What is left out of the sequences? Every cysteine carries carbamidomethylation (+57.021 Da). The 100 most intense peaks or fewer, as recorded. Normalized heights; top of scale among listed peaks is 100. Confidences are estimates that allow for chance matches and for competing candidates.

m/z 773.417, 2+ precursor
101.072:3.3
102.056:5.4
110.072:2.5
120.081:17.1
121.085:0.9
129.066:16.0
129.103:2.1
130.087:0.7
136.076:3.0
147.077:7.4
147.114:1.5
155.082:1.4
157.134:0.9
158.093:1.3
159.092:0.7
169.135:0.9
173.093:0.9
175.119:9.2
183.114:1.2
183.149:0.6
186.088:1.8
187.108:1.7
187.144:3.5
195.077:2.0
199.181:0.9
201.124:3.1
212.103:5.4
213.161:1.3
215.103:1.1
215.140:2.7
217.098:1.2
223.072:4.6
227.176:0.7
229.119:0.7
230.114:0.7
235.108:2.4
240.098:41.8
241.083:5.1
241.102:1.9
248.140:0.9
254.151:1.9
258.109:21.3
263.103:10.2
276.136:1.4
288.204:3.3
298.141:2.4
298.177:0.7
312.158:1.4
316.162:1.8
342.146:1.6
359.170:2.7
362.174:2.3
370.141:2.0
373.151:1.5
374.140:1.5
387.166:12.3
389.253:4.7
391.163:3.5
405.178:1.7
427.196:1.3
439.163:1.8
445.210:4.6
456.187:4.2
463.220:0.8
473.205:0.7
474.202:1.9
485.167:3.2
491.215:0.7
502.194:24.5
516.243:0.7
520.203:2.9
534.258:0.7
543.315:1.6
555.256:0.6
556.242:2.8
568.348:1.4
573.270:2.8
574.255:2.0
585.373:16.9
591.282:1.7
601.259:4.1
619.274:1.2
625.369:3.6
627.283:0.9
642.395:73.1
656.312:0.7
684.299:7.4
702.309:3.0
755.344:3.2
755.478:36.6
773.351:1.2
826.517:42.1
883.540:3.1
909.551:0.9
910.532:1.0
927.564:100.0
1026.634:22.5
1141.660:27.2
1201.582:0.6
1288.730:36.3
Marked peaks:
101.07 immonium Q
102.06 a1
120.08 immonium F
121.09 immonium F isotope
155.08 internal GP
158.09 y1-NH3
173.09 internal TA
175.12 y1
183.11 internal VT-H2O
187.11 internal DV-CO
187.14 internal TL-CO
201.12 internal VT
215.10 internal DV
215.14 internal TL
230.11 a2
235.11 internal FD-CO
240.10 b2-H2O
241.08 b2-NH3
241.10 b2-H2O isotope
248.14 internal QF-CO
254.15 internal GPV
258.11 b2
263.10 internal FD
276.14 internal QF
288.20 y2
298.18 internal PVT
362.17 internal FDV
387.17 b3-H2O
389.25 y3
391.16 internal QFD
405.18 b3
463.22 internal FDVT
502.19 b4-H2O
520.20 b4
568.35 y5-NH3
585.37 y5
591.28 a5
601.26 b5-H2O
619.27 b5
625.37 y6-NH3
642.40 y6
702.31 b6-H2O
755.48 y7
826.52 y8
909.55 y9-H2O
910.53 y9-NH3
927.56 y9
1026.63 y10
1141.66 y11
1288.73 y12
Likeliest peptide: EQFDVTALGPVTLR
Conf.: 99%
PTMs: none
Molecular formula: C69H112N18O22
Theoretical neutral mass: 1544.8199 Da
Matched intensity: 83%
Bond coverage: 11 of 13
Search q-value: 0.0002

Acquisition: The sample was sourced from Trypanosoma brucei. Sample details: material: cells; time: bloodstream form. The protease used was trypsin. Measured on Q Exactive. Note that fragments of known charge are reported as if singly charged.